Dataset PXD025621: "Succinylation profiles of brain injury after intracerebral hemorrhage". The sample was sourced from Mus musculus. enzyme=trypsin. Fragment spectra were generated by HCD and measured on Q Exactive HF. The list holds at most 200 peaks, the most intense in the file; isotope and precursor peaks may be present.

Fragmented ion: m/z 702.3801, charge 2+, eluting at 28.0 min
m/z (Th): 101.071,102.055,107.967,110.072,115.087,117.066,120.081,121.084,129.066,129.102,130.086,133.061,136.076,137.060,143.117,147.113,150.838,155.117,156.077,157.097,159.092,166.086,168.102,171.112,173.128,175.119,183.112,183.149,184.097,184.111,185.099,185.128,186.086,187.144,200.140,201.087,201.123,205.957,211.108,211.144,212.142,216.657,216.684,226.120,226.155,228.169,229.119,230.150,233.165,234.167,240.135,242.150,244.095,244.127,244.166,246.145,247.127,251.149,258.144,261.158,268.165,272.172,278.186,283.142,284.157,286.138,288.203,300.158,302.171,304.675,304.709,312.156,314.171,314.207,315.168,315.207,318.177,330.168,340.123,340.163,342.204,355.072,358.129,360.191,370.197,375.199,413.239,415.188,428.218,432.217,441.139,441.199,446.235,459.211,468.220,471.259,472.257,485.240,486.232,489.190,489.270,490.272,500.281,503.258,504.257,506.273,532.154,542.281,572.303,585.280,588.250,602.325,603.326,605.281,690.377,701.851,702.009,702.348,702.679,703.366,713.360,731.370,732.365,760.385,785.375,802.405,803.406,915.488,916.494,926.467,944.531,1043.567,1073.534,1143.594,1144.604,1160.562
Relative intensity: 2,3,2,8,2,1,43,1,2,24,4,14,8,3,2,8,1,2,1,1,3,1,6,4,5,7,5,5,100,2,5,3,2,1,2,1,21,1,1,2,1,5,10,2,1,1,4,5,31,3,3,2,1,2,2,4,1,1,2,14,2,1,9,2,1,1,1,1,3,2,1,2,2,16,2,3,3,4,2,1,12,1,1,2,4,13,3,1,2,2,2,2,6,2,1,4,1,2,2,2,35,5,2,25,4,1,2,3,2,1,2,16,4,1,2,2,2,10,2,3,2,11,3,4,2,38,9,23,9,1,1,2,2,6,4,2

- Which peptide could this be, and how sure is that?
  FLK[Succinyl]IAEVGAGGNK
Reliability: 99%
Also possible: n/a

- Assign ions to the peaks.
  147.11 y1, 318.18 y3, 375.20 y4, 446.24 y5, 503.26 y6, 602.33 y7, 731.37 y8, 802.41 y9, 915.49 y10, 261.16 b2, 489.27 b3, 1143.59 b11, 572.30 b11²⁺, 129.10 y1-H2O, 130.09 y1-NH3, 244.13 y2-NH3, 486.23 y6-NH3, 713.36 y8-H2O, 785.38 y9-NH3, 471.26 b3-H2O, 506.27 b9-H2O²⁺, 233.17 a2, 101.07 internal GA-CO, 129.07 internal GA, 157.10 internal VG, 185.13 internal IA, 186.09 internal GAG, 201.09 internal AE, 201.12 internal EV-CO, 211.11 internal EV-H2O, 229.12 internal EV, 286.14 internal EVG, 314.17 internal IAE, 314.21 internal LK[Succinyl]-CO, 342.20 internal LK[Succinyl], 413.24 internal K[Succinyl]IA, 542.28 internal K[Succinyl]IAE, 102.06 Imm-E, 120.08 Imm-F, 121.08 Imm-F M+1, 234.17 a2 M+1, 315.21 internal LK[Succinyl]-CO M+1, 490.27 b3 M+1, 504.26 y6 M+1, 603.33 y7 M+1, 803.41 y9 M+1, 916.49 y10 M+1, 1144.60 b11 M+1

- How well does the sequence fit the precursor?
  The calculated m/z comes out at 702.3801, for an error of 0.0 ppm.

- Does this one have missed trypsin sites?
  No, none.

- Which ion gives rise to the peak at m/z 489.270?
  m/z 489.270 is labelled b3, which refers to the first 3 residues (FLK), charge 1+.